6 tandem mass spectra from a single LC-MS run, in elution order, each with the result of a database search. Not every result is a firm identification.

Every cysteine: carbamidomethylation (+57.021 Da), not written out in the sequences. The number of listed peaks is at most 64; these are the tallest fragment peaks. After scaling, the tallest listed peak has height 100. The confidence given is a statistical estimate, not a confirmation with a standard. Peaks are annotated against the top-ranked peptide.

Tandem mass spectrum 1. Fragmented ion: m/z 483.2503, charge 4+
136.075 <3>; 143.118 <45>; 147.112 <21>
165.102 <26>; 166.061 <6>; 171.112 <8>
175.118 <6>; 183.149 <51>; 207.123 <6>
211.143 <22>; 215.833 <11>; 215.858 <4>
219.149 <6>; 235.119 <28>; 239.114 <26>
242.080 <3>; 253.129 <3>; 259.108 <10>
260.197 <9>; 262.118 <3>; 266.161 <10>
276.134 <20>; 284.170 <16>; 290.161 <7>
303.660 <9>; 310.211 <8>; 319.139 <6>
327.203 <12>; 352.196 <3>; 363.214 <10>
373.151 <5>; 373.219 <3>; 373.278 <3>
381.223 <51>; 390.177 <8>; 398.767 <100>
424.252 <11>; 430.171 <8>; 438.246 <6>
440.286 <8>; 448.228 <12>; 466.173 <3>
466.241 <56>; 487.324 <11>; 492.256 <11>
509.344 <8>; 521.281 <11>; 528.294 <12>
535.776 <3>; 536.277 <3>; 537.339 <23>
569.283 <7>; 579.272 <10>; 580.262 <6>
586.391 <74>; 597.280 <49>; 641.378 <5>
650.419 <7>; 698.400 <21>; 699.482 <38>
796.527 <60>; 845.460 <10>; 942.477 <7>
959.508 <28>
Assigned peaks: 147.112 (y1), 239.114 (b2), 266.161 (y2-H2O), 284.170 (y2), 319.139 (int(NFG)), 352.196 (b3), 363.214 (y3-H2O), 381.223 (y3), 390.177 (int(FQN)), 438.246 (a4), 448.228 (b4-H2O), 466.241 (b4), 528.294 (y4), 535.776 (y9-NH3++), 536.277 (y9-NH3++ isotope), 569.283 (a5), 579.272 (b5-H2O), 580.262 (b5-NH3), 597.280 (b5), 641.378 (y5), 698.400 (y6), 845.460 (y7), 942.477 (y8-NH3), 959.508 (y8)
Rank 1: HTLNMVFQNFGLFPHK
Reliability: firm
Modifications: none; Share of listed intensity explained: 36%; Species: Streptococcus mutans; Measured neutral mass: 1928.972 Da
Probable second peptide in the scan: GLPIVNLLK, 2+, precursor 483.82. Ions: 171.112 (b2), 260.197 (y2), 373.278 (y3), 487.324 (y4), 586.391 (y5), 796.527 (y7)

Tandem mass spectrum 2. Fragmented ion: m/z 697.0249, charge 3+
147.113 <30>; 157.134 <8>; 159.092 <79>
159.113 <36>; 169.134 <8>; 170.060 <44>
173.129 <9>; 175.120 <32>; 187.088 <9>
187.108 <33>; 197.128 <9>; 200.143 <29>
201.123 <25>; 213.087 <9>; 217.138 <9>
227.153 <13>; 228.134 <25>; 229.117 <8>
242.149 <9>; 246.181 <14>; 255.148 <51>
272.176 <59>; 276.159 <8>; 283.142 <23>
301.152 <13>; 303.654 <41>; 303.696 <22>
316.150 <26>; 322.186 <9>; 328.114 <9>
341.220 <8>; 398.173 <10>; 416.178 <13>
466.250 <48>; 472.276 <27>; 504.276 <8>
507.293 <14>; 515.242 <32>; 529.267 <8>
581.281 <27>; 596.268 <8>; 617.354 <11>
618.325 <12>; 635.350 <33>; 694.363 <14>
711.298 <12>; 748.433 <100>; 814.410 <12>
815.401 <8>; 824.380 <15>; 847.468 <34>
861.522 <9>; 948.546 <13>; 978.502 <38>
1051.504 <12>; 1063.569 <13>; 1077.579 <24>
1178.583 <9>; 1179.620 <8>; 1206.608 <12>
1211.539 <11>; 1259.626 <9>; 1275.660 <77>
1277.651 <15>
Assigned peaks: 147.113 (y1), 159.092 (imm. W), 197.128 (y3++), 246.181 (y2), 272.176 (a2), 301.152 (int(DGK)), 328.114 (int(PDD)), 416.178 (int(DGKD)), 507.293 (y4), 618.325 (y5-NH3), 635.350 (y5), 748.433 (y6), 814.410 (b7), 861.522 (y7), 948.546 (y8), 1063.569 (y9), 1275.660 (y11)
Rank 1: WLDGKDVPDDSILQNFVK
Reliability: firm
Modifications: none; Share of listed intensity explained: 36%; Measured neutral mass: 2088.053 Da
Probable second peptide in the scan: SVEVMVMLDTLR, 2+, precursor 696.87. Ions: 175.120 (y1), 187.108 (b2), 316.150 (b3), 504.276 (y4), 847.468 (y7), 1077.579 (y9)

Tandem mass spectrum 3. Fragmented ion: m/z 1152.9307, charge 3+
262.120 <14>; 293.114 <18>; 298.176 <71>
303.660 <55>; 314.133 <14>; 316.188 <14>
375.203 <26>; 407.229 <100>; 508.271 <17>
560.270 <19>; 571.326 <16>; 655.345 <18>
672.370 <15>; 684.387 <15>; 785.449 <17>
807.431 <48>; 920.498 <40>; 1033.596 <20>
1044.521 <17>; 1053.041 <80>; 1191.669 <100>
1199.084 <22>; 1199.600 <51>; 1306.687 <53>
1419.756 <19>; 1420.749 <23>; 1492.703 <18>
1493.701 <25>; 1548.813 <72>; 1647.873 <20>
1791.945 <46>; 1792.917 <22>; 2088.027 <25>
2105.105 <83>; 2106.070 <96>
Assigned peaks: 298.176 (b3-H2O), 314.133 (int(EPS)), 316.188 (b3), 375.203 (int(LFN)), 407.229 (y3), 508.271 (y4), 560.270 (b5-NH3), 672.370 (b6-H2O), 785.449 (b7-H2O), 807.431 (y7), 920.498 (y8), 1033.596 (y9), 1044.521 (y20-NH3++), 1053.041 (y20++), 1191.669 (y11), 1199.084 (y22++), 1306.687 (y12), 1419.756 (y13), 1420.749 (y13 isotope), 1548.813 (y14), 1647.873 (y15), 1791.945 (y17), 2088.027 (y20-NH3), 2105.105 (y20)
Rank 1: TTLFNLLTGVYEPSEGSVELDGTLLNGKTPYK
Reliability: good
Modifications: none; Share of listed intensity explained: 73%; Species: Streptococcus mutans; Measured neutral mass: 3455.770 Da

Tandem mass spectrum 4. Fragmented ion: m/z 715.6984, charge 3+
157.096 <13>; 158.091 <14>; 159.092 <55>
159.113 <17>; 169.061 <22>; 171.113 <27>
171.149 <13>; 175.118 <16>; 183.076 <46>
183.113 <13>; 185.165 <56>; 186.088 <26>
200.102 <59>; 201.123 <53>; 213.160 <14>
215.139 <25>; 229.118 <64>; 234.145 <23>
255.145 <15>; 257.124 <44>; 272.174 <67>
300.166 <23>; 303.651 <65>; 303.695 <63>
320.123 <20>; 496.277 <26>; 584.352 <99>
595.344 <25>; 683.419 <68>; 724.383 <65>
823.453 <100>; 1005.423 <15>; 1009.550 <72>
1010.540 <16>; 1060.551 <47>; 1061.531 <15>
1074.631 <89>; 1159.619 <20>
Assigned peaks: 159.092 (imm. W), 234.145 (y2), 272.174 (a2), 300.166 (b2), 320.123 (int(GFD)), 496.277 (y4), 595.344 (y5), 724.383 (y6), 823.453 (y7), 1005.423 (b9-H2O), 1009.550 (y9)
Rank 1: IWGFDSDTTISVVEVYVSK
Reliability: good
Modifications: none; Share of listed intensity explained: 32%; Species: Streptococcus mutans; Measured neutral mass: 2144.073 Da

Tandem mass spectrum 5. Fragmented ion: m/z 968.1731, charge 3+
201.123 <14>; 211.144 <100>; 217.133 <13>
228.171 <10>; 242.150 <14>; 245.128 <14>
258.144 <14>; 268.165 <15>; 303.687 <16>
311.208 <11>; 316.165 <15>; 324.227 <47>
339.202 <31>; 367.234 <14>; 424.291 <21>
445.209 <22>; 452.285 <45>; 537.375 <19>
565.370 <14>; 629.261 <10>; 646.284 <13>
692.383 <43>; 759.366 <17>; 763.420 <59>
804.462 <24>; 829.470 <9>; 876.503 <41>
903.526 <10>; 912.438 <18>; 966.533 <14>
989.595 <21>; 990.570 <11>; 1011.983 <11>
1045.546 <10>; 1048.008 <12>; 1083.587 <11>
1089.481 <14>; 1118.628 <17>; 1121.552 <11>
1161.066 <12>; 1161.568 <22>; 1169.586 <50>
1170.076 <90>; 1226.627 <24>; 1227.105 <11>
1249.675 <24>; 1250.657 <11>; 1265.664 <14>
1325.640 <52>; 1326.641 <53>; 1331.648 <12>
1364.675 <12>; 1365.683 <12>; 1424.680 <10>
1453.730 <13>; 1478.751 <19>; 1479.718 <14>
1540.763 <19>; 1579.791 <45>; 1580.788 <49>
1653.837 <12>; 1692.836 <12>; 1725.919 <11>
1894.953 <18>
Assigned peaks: 217.133 (y3-NH3++), 242.150 (b3), 268.165 (int(GIP)), 311.208 (a4), 316.165 (int(PFA)), 324.227 (int(IPI)), 339.202 (b4), 424.291 (a5), 445.209 (int(PFAE)), 452.285 (b5), 537.375 (a6), 565.370 (b6), 646.284 (int(PFAESN)), 692.383 (y6), 763.420 (y7), 876.503 (y8), 989.595 (y9), 1011.983 (y18++), 1118.628 (y10), 1161.066 (y21-NH3++), 1161.568 (y21-NH3++ isotope), 1169.586 (y21++), 1249.675 (y11), 1478.751 (y13), 1579.791 (y14), 1580.788 (y14 isotope), 1653.837 (b16)
Rank 1: AGIPILPFAESNITNDMEIIAGNAFRK
Reliability: firm
Modifications: none; Share of listed intensity explained: 49%; Species: Streptococcus mutans; Measured neutral mass: 2901.497 Da

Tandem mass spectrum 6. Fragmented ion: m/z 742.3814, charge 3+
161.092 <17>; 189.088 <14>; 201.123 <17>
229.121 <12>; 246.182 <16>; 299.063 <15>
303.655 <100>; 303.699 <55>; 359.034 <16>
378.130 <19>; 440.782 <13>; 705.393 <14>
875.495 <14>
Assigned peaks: 161.092 (a2), 189.088 (b2), 246.182 (y2), 378.130 (int(FDD)), 705.393 (y6), 875.495 (y8)
Rank 1: STFDDLVTDLDKAVQSLMVK
Reliability: tentative
Measured neutral mass: 2224.122 Da

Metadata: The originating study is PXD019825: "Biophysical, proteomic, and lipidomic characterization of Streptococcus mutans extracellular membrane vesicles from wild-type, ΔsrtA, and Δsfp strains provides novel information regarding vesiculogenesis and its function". Derived from Streptococcus mutans serotype C. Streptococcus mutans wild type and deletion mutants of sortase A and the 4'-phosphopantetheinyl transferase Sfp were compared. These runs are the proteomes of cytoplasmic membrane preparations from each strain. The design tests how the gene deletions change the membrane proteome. Recorded for this sample: material: cytoplasmic membrane; medium: Terleckyj defined medium; genotype: wild type. The peptides result from digestion with trypsin. MS used: Q Exactive HF.